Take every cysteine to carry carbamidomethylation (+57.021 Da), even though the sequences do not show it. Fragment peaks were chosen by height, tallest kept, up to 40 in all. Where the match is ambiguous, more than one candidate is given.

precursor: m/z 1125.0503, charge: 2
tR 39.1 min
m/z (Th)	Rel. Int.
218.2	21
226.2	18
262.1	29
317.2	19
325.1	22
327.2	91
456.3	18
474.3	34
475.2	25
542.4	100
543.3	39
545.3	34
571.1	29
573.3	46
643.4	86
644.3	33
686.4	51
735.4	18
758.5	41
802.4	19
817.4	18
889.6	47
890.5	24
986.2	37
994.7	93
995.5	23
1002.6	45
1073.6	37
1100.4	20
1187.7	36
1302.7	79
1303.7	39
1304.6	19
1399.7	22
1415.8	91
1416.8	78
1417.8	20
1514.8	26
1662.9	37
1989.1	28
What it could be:
#1 FNPGGDFVIDNAIMDTPQVAK - near certain
Modified residues: none; Calculated mass: 2248.0834 Da; Precursor error: +1.2 ppm; Bond coverage: 13 of 20; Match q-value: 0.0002; Neutral mass: 2248.086 Da
Matched peaks:
| m/z | ion |
|---|---|
| 218.2 | y2 |
| 317.2 | y3 |
| 542.4 | y5 |
| 643.4 | y6 |
| 758.5 | y7 |
| 889.6 | y8 |
| 1002.6 | y9 |
| 1073.6 | y10 |
| 1187.7 | y11 |
| 1302.7 | y12 |
| 1415.8 | y13 |
| 1514.8 | y14 |
| 994.7 | y19 2+ |
| 262.1 | b2 |
| 735.4 | b7 |
| 456.3 | b5-NH3 |
| 571.1 | b6-NH3 |
| 817.4 | b8-NH3 |
| 543.3 | y5 M+1 |
| 644.3 | y6 M+1 |
| 890.5 | y8 M+1 |
| 1303.7 | y12 M+1 |
| 1416.8 | y13 M+1 |

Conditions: Proteins were proteolysed with trypsin. MS2 spectra: HCD, acquired on Orbitrap Fusion Lumos. The fragment scans are low resolution (about ±0.5 m/z).